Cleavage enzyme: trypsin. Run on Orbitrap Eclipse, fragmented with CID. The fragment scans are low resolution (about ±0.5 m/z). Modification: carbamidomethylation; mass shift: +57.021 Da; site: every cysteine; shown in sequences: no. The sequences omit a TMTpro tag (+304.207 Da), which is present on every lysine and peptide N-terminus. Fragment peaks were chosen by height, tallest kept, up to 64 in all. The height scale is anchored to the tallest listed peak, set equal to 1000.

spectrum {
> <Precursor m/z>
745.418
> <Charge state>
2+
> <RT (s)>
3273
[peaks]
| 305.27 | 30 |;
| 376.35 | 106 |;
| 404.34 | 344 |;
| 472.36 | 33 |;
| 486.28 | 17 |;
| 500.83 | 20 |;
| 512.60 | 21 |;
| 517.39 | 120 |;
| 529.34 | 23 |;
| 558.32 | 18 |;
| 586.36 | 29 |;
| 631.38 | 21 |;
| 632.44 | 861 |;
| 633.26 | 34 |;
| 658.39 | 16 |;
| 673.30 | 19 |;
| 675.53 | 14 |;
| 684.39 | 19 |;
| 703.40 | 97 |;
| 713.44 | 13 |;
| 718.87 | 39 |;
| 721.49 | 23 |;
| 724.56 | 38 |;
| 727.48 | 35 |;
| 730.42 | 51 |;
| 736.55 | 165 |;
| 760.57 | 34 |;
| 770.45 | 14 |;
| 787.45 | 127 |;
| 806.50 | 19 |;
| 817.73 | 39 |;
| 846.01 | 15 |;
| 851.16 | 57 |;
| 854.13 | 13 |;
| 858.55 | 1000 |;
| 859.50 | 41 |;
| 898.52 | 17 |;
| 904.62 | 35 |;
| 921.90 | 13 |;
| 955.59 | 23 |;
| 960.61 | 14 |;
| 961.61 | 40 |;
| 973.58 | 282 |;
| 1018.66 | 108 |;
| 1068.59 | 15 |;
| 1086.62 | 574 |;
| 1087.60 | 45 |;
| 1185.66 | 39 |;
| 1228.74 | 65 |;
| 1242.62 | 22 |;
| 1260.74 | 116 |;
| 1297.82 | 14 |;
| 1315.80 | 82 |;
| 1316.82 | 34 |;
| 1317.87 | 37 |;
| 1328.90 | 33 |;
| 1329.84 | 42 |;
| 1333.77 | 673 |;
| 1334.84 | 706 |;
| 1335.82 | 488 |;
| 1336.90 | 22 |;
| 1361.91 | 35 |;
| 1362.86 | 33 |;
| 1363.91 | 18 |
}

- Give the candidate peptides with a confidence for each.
  VIDAGGSGGPISR
Conf.: almost certain

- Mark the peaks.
  a(1) = 376.35; b(1) = 404.34; y(4) = 472.36; b(2) = 517.39; y(5) = 529.34; y(6) = 586.36; b(3) = 632.44; b(3) isotope = 633.26; b(4) = 703.40; y(8) = 730.42; p-H2O(2+) = 736.55; b(5) = 760.57; y(9) = 787.45; y(10) = 858.55; y(10) isotope = 859.50; b(7) = 904.62; y(11)-H2O = 955.59; b(8) = 961.61; y(11) = 973.58; b(9) = 1018.66; y(12)-H2O = 1068.59; y(12) = 1086.62; y(12) isotope = 1087.60; b(11) = 1228.74; b(12) = 1315.80; b(12) isotope = 1316.82

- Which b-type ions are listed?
  b1, b2, b3, b4, b5, b7, b8, b9, b11 and b12.

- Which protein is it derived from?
  Alkylhalidase CmlS (Q9AL91), residues 160 to 172.